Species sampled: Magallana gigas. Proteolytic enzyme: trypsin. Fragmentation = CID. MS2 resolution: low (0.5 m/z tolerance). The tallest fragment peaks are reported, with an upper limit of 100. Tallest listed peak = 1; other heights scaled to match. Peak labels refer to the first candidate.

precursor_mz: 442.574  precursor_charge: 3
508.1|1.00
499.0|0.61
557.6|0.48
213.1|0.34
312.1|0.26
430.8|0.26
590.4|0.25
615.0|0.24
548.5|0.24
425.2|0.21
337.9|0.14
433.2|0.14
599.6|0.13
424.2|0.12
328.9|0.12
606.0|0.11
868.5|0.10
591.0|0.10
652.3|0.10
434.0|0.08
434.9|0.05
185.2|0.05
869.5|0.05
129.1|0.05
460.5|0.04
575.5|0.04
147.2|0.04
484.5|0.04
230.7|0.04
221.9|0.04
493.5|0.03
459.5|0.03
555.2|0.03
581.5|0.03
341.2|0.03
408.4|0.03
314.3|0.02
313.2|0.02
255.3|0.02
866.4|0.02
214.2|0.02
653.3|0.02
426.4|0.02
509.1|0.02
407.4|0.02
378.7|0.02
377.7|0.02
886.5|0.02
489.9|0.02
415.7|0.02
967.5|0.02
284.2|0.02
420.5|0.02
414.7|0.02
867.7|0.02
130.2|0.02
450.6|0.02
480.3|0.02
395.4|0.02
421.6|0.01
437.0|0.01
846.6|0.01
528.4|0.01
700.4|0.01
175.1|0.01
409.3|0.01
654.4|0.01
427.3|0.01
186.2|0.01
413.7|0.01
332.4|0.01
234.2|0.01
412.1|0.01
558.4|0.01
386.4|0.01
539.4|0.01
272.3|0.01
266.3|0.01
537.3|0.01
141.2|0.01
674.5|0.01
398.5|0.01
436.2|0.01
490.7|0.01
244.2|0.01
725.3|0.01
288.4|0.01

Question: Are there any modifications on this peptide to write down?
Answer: No, none.

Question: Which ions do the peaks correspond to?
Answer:
ion	m/z
y1	147.2
a2	185.2
b2	213.1
y4²⁺	230.7
b3	312.1
y3-H2O	314.3
y6-H2O²⁺	328.9
y6²⁺	337.9
y8²⁺	424.2
y9²⁺	459.5
y4	460.5
y10-H2O²⁺	499.0
y10²⁺	508.1
y11-H2O²⁺	548.5
y11²⁺	557.6
y5	575.5
b12²⁺	590.4
y12-H2O²⁺	606.0
y12²⁺	615.0
b7	652.3
b7 M+1	653.3
b9	866.4

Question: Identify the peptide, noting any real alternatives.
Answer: PDVPAGDVDKGKK
Match confidence: 0.99